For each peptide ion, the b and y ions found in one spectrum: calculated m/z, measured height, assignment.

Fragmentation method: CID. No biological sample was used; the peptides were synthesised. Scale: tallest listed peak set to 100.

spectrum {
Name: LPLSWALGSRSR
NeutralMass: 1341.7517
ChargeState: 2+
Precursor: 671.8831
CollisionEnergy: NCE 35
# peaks
mz=211.144 int=53 "b2"
mz=262.151 int=38 "y2"
mz=324.228 int=33 "b3"
mz=338.198 int=6 "y6++"
mz=373.717 int=13 "y7++"
mz=411.260 int=38 "b4"
mz=418.252 int=16 "y3"
mz=466.757 int=82 "y8++"
mz=505.284 int=26 "y4"
mz=510.273 int=93 "y9++"
mz=541.311 int=23 "b10++"
mz=562.306 int=100 "y5"
mz=566.815 int=48 "y10++"
mz=597.340 int=59 "b5"
mz=668.377 int=1 "b6"
mz=675.390 int=22 "y6"
mz=746.427 int=90 "y7"
mz=781.461 int=21 "b7"
mz=838.482 int=10 "b8"
mz=925.514 int=7 "b9"
mz=932.506 int=48 "y8"
mz=1019.538 int=70 "y9"
mz=1081.615 int=62 "b10"
mz=1132.622 int=28 "y10"
mz=1168.647 int=73 "b11"
mz=1229.675 int=5 "y11"
}

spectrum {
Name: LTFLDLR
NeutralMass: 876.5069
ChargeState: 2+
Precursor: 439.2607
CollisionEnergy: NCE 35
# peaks
mz=175.119 int=1 "y1"
mz=215.139 int=31 "b2"
mz=288.203 int=20 "y2"
mz=332.195 int=11 "y5++"
mz=362.207 int=3 "b3"
mz=382.719 int=2 "y6++"
mz=403.230 int=14 "y3"
mz=475.292 int=4 "b4"
mz=516.314 int=16 "y4"
mz=590.318 int=10 "b5"
mz=663.382 int=100 "y5"
mz=703.403 int=1 "b6"
mz=764.430 int=8 "y6"
}

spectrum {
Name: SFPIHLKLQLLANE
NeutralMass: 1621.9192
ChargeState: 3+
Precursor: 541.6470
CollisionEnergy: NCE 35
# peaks
mz=235.108 int=15 "b2"
mz=262.103 int=4 "y2"
mz=291.655 int=1 "b5++"
mz=332.160 int=1 "b3"
mz=333.140 int=2 "y3"
mz=348.197 int=1 "b6++"
mz=412.245 int=1 "b7++"
mz=445.245 int=1 "b4"
mz=446.225 int=1 "y4"
mz=464.777 int=1 "y8++"
mz=532.816 int=4 "b9++"
mz=559.309 int=1 "y5"
mz=582.303 int=1 "b5"
mz=589.358 int=5 "b10++"
mz=589.848 int=5 "y10++"
mz=645.900 int=18 "b11++"
mz=646.390 int=18 "y11++"
mz=681.419 int=31 "b12++"
mz=687.367 int=11 "y6"
mz=694.917 int=100 "y12++"
mz=695.388 int=100 "b6"
mz=738.440 int=48 "b13++"
mz=768.451 int=1 "y13++"
mz=800.451 int=1 "y7"
mz=823.482 int=1 "b7"
mz=928.546 int=1 "y8"
mz=936.567 int=1 "b8"
mz=1041.630 int=1 "y9"
mz=1064.625 int=1 "b9"
mz=1177.709 int=1 "b10"
mz=1178.689 int=1 "y10"
mz=1291.773 int=1 "y11"
}

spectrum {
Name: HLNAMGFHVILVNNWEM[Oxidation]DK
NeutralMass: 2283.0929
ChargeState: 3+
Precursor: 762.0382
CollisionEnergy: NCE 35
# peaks
mz=218.619 int=1 "b4++"
mz=251.150 int=10 "b2"
mz=262.140 int=3 "y2"
mz=284.139 int=2 "b5++"
mz=312.650 int=2 "b6++"
mz=362.652 int=1 "y5++"
mz=365.193 int=4 "b3"
mz=386.184 int=1 "b7++"
mz=409.175 int=9 "y3"
mz=436.230 int=3 "b4"
mz=454.713 int=93 "b8++"
mz=504.248 int=95 "b9++"
mz=526.229 int=6 "y8++"
mz=538.218 int=11 "y4"
mz=560.790 int=56 "b10++"
mz=567.271 int=7 "b5"
mz=617.332 int=100 "b11++"
mz=624.292 int=8 "b6"
mz=639.313 int=11 "y10++"
mz=666.866 int=47 "b12++"
mz=688.848 int=9 "y11++"
mz=724.297 int=40 "y5"
mz=757.377 int=1 "y12++"
mz=771.361 int=21 "b7"
mz=780.909 int=13 "b14++"
mz=830.911 int=6 "y13++"
mz=838.340 int=16 "y6"
mz=859.422 int=7 "y14++"
mz=873.948 int=21 "b15++"
mz=908.420 int=6 "b8"
mz=924.942 int=6 "y15++"
mz=938.470 int=12 "b16++"
mz=952.383 int=48 "y7"
mz=960.461 int=13 "y16++"
mz=1007.488 int=8 "b9"
mz=1011.987 int=15 "b17++"
mz=1017.482 int=57 "y17++"
mz=1051.451 int=48 "y8"
mz=1069.501 int=14 "b18++"
mz=1074.024 int=15 "y18++"
mz=1120.572 int=6 "b10"
mz=1164.535 int=35 "y9"
mz=1233.656 int=4 "b11"
mz=1277.620 int=37 "y10"
mz=1332.724 int=15 "b12"
mz=1376.688 int=12 "y11"
mz=1446.767 int=1 "b13"
mz=1560.810 int=1 "b14"
}

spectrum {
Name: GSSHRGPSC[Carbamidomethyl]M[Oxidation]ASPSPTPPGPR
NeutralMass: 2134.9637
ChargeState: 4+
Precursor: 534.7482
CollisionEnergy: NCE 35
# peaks
mz=175.119 int=1 "y1"
mz=185.079 int=1 "b4++"
mz=213.627 int=1 "y4++"
mz=227.114 int=1 "b7+++"
mz=232.093 int=1 "b3"
mz=256.125 int=1 "b8+++"
mz=262.153 int=42 "y5++"
mz=263.130 int=2 "b5++"
mz=272.172 int=2 "y2"
mz=291.641 int=1 "b6++"
mz=309.468 int=1 "b9+++"
mz=312.677 int=1 "y6++"
mz=329.193 int=2 "y3"
mz=340.167 int=1 "b7++"
mz=358.480 int=1 "b10+++"
mz=361.203 int=15 "y7++"
mz=369.152 int=1 "b4"
mz=382.159 int=1 "b11+++"
mz=383.683 int=1 "b8++"
mz=411.170 int=7 "b12+++"
mz=426.246 int=31 "y4"
mz=443.521 int=2 "b13+++"
mz=453.246 int=8 "y9++"
mz=472.531 int=20 "b14+++"
mz=496.762 int=3 "y10++"
mz=504.882 int=4 "b15+++"
mz=523.299 int=100 "y5"
mz=525.253 int=4 "b5"
mz=532.280 int=1 "y11++"
mz=537.216 int=1 "b10++"
mz=570.916 int=4 "b17+++"
mz=572.735 int=4 "b11++"
mz=582.274 int=1 "b6"
mz=603.267 int=1 "b18+++"
mz=616.251 int=24 "b12++"
mz=624.346 int=3 "y6"
mz=635.633 int=5 "y18+++"
mz=664.644 int=2 "y19+++"
mz=664.777 int=2 "b13++"
mz=679.327 int=2 "b7"
mz=685.813 int=1 "y13++"
mz=693.655 int=2 "y20+++"
mz=708.293 int=59 "b14++"
mz=721.399 int=6 "y7"
mz=729.329 int=1 "y14++"
mz=756.820 int=1 "b15++"
mz=766.359 int=1 "b8"
mz=807.343 int=45 "b16++"
mz=808.431 int=13 "y8"
mz=904.396 int=1 "b18++"
mz=905.484 int=1 "y9"
mz=992.516 int=1 "y10"
mz=996.462 int=1 "y19++"
mz=1073.425 int=1 "b10"
mz=1144.462 int=1 "b11"
mz=1210.589 int=1 "y12"
mz=1231.494 int=1 "b12"
}

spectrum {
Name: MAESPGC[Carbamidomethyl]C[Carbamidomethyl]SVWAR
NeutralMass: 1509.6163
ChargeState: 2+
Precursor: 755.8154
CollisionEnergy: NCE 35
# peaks
mz=246.156 int=3 "y2"
mz=332.127 int=7 "b3"
mz=419.159 int=15 "b4"
mz=432.235 int=21 "y3"
mz=469.702 int=1 "y7++"
mz=498.213 int=2 "y8++"
mz=516.212 int=1 "b5"
mz=531.304 int=4 "y4"
mz=546.739 int=61 "y9++"
mz=573.234 int=1 "b6"
mz=590.255 int=36 "y10++"
mz=618.336 int=6 "y5"
mz=654.777 int=12 "y11++"
mz=690.295 int=6 "y12++"
mz=733.264 int=4 "b7"
mz=778.366 int=10 "y6"
mz=893.295 int=2 "b8"
mz=938.397 int=4 "y7"
mz=980.327 int=2 "b9"
mz=995.419 int=10 "y8"
mz=1079.396 int=12 "b10"
mz=1092.471 int=100 "y9"
mz=1179.503 int=28 "y10"
mz=1265.475 int=5 "b11"
mz=1308.546 int=4 "y11"
mz=1336.512 int=5 "b12"
mz=1379.583 int=1 "y12"
}

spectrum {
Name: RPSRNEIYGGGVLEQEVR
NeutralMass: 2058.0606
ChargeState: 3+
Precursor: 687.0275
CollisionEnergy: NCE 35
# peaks
mz=202.119 int=1 "y3++"
mz=249.151 int=1 "b4++"
mz=254.161 int=2 "b2"
mz=266.148 int=1 "y4++"
mz=274.187 int=21 "y2"
mz=306.172 int=3 "b5++"
mz=341.193 int=3 "b3"
mz=370.694 int=10 "b6++"
mz=387.211 int=3 "y6++"
mz=403.230 int=2 "y3"
mz=427.236 int=5 "b7++"
mz=465.256 int=2 "y8++"
mz=493.767 int=2 "y9++"
mz=497.294 int=4 "b4"
mz=508.767 int=6 "b8++"
mz=522.278 int=4 "y10++"
mz=531.289 int=17 "y4"
mz=537.278 int=8 "b9++"
mz=565.789 int=5 "b10++"
mz=594.299 int=7 "b11++"
mz=603.809 int=3 "y11++"
mz=611.337 int=6 "b5"
mz=660.331 int=15 "y5"
mz=660.351 int=15 "y12++"
mz=700.376 int=10 "b13++"
mz=740.380 int=3 "b6"
mz=764.897 int=16 "b14++"
mz=773.415 int=13 "y6"
mz=781.894 int=2 "y14++"
mz=828.926 int=7 "b15++"
mz=853.464 int=2 "b7"
mz=859.945 int=3 "y15++"
mz=872.484 int=5 "y7"
mz=893.448 int=100 "b16++"
mz=903.461 int=7 "y16++"
mz=929.505 int=9 "y8"
mz=942.982 int=8 "b17++"
mz=951.987 int=34 "y17++"
mz=986.527 int=6 "y9"
mz=1016.527 int=1 "b8"
mz=1043.548 int=10 "y10"
mz=1073.549 int=2 "b9"
mz=1130.570 int=1 "b10"
mz=1187.592 int=1 "b11"
mz=1206.611 int=4 "y11"
mz=1319.695 int=4 "y12"
mz=1399.744 int=1 "b13"
mz=1448.738 int=1 "y13"
mz=1562.781 int=1 "y14"
}